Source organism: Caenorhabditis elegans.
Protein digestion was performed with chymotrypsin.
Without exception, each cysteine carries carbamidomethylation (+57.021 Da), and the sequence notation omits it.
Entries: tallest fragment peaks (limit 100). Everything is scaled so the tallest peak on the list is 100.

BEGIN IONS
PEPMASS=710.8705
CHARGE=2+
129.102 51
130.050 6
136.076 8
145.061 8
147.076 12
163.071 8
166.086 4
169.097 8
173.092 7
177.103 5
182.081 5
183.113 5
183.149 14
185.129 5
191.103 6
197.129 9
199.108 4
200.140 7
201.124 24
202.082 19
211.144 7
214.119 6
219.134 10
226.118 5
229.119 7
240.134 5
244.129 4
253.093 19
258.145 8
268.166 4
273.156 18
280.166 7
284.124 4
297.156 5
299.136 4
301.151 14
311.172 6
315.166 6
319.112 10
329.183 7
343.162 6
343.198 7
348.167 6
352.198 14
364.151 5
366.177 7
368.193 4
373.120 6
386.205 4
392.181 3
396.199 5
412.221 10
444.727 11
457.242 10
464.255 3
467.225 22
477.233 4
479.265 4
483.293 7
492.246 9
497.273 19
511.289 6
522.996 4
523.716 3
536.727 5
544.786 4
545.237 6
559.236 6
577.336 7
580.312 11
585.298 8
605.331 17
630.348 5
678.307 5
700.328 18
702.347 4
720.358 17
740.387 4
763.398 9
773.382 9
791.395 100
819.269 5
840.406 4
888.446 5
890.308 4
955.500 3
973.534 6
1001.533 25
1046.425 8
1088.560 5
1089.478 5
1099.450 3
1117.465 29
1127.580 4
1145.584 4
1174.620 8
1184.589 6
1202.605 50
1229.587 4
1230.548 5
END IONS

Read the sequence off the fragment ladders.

A neutral mass of 1419.726 Da follows from the precursor at m/z 710.8705 with charge 2+.

b ladder, read from the N-terminal end, beginning with a proton (1.007):
b2 200.140: +199.133 = maybe A + K; order not shown
b3 329.183: +129.043 = E
b4 492.246: +163.063 = Y
b5 605.331: +113.085 = L/I
b6 720.358: +115.027 = D
b7 791.395: +71.037 = A
b8 888.446: +97.051 = P
b9 1001.533: +113.087 = L/I
b10 1088.560: +87.027 = S
b11 1145.584: +57.024 = G
b12 1202.605: +57.021 = G
Final b -> MH+ less water: 200.12 = maybe L/I + S, or T + V; order not shown

Result: (199.133 Da)EYLDAPLSGG(200.12 Da), incomplete where a mass is shown. Any L could be I.

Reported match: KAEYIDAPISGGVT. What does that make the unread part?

Gap 199.133 -> KA (199.132)
Gap 200.12 -> VT (200.116)
Whole peptide: calculated 1419.725 Da, measured 1419.726.

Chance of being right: 0.99
What each peak is: 219.13 y(2); 630.35 y(7); 200.14 b(2); 329.18 b(3); 492.25 b(4); 605.33 b(5); 720.36 b(6); 791.40 b(7); 396.20 b(7)++; 888.45 b(8); 444.73 b(8)++; 1001.53 b(9); 1088.56 b(10); 544.79 b(10)++; 1145.58 b(11); 1202.61 b(12); 201.12 y(2)-H2O; 258.15 y(3)-H2O; 315.17 y(4)-H2O; 183.11 b(2)-NH3; 311.17 b(3)-H2O; 773.38 b(7)-H2O; 1127.58 b(11)-H2O; 1184.59 b(12)-H2O; 464.26 a(4); 577.34 a(5); 763.40 a(7); 973.53 a(9); 1174.62 a(12); 202.08 internal SGG; 214.12 internal GGV; 284.12 internal DAP; 301.15 internal SGGV; 364.15 internal AEY; 392.18 internal YID; 412.22 internal PISGG; 477.23 internal AEYI; 511.29 internal PISGGV; 136.08 imm Y